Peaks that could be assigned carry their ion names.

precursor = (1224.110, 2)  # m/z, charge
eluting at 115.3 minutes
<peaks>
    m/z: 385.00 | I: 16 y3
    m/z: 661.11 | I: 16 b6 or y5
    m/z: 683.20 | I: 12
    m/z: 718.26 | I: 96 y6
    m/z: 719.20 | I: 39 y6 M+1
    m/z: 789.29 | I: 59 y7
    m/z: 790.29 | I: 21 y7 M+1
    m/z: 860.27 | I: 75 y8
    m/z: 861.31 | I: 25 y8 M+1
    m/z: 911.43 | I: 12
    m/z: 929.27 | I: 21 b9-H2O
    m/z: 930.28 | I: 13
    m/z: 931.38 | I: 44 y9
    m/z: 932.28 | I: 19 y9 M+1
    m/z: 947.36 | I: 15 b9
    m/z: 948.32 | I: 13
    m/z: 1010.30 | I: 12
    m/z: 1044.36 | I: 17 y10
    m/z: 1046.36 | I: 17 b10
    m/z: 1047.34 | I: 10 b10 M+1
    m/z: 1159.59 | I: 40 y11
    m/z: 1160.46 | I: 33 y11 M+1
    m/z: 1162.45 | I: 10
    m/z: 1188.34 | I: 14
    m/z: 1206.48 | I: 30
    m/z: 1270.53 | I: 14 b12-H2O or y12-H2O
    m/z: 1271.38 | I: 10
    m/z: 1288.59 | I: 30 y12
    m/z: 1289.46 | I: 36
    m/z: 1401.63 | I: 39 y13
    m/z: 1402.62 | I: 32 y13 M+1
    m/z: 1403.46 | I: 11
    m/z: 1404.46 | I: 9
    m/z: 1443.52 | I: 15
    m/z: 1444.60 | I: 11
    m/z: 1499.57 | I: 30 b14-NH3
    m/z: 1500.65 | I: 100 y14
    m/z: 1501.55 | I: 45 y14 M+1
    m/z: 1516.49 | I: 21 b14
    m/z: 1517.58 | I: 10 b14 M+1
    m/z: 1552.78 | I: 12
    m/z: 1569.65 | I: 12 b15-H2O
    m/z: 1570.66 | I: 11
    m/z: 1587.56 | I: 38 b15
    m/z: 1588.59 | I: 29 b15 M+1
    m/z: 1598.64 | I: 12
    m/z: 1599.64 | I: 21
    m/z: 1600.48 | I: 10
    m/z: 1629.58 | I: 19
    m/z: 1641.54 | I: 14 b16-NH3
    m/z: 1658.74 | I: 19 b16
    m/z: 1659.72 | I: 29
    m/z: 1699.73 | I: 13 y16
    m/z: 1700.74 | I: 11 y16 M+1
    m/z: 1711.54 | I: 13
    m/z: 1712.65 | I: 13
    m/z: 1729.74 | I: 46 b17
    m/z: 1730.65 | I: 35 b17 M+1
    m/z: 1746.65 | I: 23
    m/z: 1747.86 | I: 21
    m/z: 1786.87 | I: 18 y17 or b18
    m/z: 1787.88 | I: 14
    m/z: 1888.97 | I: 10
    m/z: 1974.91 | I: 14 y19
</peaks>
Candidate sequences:
1. TGQWSTSAQVLEDLAAAGFELPR [0.99]
Modified residues: none
Bonds covered: 12 of 22
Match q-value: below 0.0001
Order not shown by the fragments: T1-W4, S5-S7, A8-Q9, G18-E20, L21-R23

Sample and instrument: Sample from Rhizobium cf. leguminosarum. Whole-cell lysates in SDS buffer, acetone precipitation, urea/thiourea resuspension, TCEP reduction, chloroacetamide alkylation, overnight trypsin digestion, C18 StageTip cleanup; label-free DDA on LTQ Orbitrap Elite. The proteins were cleaved with trypsin. The instrument in this experiment was LTQ Orbitrap Elite; ions were fragmented by CID. Fragment tolerance: 0.5 m/z.